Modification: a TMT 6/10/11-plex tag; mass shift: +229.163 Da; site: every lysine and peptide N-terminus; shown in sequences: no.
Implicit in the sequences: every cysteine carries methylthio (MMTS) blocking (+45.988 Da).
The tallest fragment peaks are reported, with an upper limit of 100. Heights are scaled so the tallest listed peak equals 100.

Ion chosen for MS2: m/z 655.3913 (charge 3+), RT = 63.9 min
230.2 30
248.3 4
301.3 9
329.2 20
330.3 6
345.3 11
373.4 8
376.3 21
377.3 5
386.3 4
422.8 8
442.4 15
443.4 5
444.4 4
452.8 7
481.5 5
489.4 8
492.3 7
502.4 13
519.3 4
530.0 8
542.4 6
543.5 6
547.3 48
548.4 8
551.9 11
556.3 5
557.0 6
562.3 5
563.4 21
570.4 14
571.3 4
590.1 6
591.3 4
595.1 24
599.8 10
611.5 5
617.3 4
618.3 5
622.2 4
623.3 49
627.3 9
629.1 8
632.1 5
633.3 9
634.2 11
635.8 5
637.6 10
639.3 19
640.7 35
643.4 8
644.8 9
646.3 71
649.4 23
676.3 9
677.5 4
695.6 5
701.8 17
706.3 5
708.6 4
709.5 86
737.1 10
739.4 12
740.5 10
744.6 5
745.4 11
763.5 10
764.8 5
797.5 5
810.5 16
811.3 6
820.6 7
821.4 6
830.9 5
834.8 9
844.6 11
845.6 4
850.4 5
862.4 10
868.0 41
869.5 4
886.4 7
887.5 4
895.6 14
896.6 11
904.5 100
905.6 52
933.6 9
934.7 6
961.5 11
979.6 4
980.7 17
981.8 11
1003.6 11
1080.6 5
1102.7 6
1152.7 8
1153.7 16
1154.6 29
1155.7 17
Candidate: DFAISVVVKPSSTR - near certain, 99%
Mods: only the fixed ones
Calculated mass: 1963.1508 Da
Matched intensity: 39%
Bond coverage: 10 of 13
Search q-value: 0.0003
Source protein: Collagen alpha-1(XV) chain (COL15A1, P39059)
Residues: 90-103
Species: Homo sapiens
Stretches of unproven order: P10-T13
Annotation:
345.3  b1
481.5  b7 2+
492.3  b2
502.4  y7 2+
547.3  y5
548.4  y5 M+1
551.9  y8 2+
563.4  b3
644.8  y10 2+
649.4  parent-H2O 3+
676.3  b4
677.5  b4 M+1
701.8  y11 2+
709.5  b9 2+
737.1  y12 2+
745.4  b5-H2O
763.5  b5
810.5  y13 2+
862.4  b6
895.6  b13 2+
904.5  y6
905.6  y6 M+1
961.5  b7
1003.6  y7
1102.7  y8

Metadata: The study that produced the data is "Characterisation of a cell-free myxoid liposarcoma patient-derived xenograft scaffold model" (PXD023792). Origin (species): Homo sapiens. Conditions of this sample: material: decellularised tumour scaffold; clinical group: myxoid liposarcoma. The enzyme used for digestion was trypsin. MS/MS on Orbitrap Fusion, fragmentation by CID. Fragment masses are of low resolution, good to about 0.5 m/z.